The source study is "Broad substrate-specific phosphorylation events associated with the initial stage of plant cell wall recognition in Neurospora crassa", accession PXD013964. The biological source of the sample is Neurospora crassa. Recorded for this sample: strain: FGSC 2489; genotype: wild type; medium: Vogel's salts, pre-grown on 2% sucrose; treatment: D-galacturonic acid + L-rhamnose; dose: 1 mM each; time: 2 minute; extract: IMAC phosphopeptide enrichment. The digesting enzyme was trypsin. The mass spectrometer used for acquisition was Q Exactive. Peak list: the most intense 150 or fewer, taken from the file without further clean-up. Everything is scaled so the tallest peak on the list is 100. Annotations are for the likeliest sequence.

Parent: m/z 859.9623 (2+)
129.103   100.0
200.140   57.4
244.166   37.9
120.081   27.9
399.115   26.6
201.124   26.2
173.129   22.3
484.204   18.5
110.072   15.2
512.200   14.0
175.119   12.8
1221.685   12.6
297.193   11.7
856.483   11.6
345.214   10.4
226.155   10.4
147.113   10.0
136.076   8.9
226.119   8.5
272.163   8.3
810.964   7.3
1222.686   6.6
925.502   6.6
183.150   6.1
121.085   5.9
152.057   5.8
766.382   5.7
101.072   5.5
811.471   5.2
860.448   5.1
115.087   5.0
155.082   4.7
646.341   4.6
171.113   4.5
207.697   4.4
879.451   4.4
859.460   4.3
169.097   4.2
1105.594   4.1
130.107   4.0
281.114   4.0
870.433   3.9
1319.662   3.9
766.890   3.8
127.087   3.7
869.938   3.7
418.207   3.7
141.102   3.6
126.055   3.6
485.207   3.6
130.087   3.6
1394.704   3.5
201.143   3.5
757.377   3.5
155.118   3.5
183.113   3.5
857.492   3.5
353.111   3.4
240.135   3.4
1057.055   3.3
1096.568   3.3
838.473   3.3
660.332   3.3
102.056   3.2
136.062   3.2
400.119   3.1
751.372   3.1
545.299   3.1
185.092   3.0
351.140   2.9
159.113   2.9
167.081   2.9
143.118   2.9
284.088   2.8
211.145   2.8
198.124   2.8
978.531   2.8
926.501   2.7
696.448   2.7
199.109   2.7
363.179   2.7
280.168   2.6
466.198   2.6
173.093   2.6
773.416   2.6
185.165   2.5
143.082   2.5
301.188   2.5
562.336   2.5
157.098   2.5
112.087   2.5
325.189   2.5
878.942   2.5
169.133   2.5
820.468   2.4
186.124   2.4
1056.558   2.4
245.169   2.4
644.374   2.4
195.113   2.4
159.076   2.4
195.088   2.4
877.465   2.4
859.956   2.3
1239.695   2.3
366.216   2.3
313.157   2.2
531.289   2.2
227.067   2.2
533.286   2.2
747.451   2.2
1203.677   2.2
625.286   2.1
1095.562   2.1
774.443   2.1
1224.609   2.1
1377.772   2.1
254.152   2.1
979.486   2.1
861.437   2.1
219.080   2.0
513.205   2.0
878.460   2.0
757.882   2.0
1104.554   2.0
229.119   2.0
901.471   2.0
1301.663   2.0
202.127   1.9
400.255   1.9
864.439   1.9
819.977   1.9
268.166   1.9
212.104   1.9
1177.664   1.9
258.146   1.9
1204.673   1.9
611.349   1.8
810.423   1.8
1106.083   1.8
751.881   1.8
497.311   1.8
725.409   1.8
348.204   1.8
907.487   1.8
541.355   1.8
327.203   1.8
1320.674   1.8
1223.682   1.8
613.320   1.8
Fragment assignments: y1 +K = 147.113, y2 +P = 244.166, y3 +T = 345.214, y5 +AE = 545.299, y6 +T = 646.341, y8 +PI = 856.483, y12 = 1319.662, y12^2 = 660.332, b2 +TV = 201.124, b3 +A = 272.163, b4 +K = 400.255, b5 +P = 497.311, b7 +AK = 696.448, y1-H2O = 129.103, y1-NH3 = 130.087, y2-H2O = 226.155, y3-H2O = 327.203, y8-H2O = 838.473, y9-H3PO4 = 925.502, y12-H3PO4 = 1221.685, y12-H2O = 1301.663, y12-H3PO4^2 = 611.349, b2-H2O = 183.113, b3-H2O = 254.152, b10-NH3 = 1056.558, b14-H3PO4 = 1377.772, a2 = 173.129, parent-H3PO4^2 = 810.964, parent^2 = 859.956, internal AKP = 297.193, internal PITAET = 613.320, immonium E = 102.056, y1-H2O 13C = 130.107, b2 13C = 202.127, y2 13C = 245.169, parent-H3PO4^2 13C = 811.471, y8 13C = 857.492, y9-H3PO4 13C = 926.501, y12-H3PO4 13C = 1222.686, y12-H3PO4 13C2 = 1223.682, y12 13C = 1320.674
ID: TVAKPAKS(ph)PITAETPK (very high)
Mods: phosphorylation on S8 | Theoretical neutral mass: 1717.9016 Da | Mass error: +4.9 ppm | Backbone bonds with an ion: 11 of 15 | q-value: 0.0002 | Source protein: Mucin-7 (NCU02952, Q7SHF2) | Residues: 212-227 | Taxon: Neurospora crassa | Measured neutral mass: 1717.910 Da